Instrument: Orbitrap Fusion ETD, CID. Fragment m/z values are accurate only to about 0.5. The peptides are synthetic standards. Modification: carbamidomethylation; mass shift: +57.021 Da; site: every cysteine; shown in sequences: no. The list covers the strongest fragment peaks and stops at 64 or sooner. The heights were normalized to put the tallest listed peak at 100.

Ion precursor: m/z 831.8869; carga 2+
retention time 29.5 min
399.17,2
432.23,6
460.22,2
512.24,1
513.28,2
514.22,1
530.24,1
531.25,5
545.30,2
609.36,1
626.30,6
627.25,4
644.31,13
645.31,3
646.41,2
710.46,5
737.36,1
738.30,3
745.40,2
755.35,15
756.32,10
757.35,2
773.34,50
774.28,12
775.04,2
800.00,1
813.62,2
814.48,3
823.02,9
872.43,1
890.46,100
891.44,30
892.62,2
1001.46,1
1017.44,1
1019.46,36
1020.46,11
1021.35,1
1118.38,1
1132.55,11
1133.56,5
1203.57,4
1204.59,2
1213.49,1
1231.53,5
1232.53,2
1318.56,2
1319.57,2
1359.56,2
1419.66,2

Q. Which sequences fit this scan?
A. DQTDALEPM(ox)TLQER - 99%

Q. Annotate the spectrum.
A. y3 (432.23) | y4 (545.30) | y7 (890.46) | y8 (1019.46) | y9 (1132.55) | y11 (1318.56) | y12(2+) (710.46) | b5 (531.25) | b6 (644.31) | b7 (773.34) | b9 (1017.44) | b11 (1231.53) | b12 (1359.56) | b5-H2O (513.28) | b6-H2O (626.30) | b7-H2O (755.35) | p-H2O(2+) (823.02) | b6+i (645.31) | b7+i (774.28) | y7+i (891.44) | y8+i (1020.46) | y9+i (1133.56) | b11+i (1232.53) | y11+i (1319.57)

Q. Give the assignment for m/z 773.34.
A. The ion at m/z 773.34 is b7, corresponding to the first 7 residues (DQTDALE), charge 1+.

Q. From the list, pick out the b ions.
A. b5, b6, b7, b9, b11 and b12.

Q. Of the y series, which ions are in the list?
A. y3, y4, y7, y8, y9, y11 and y12.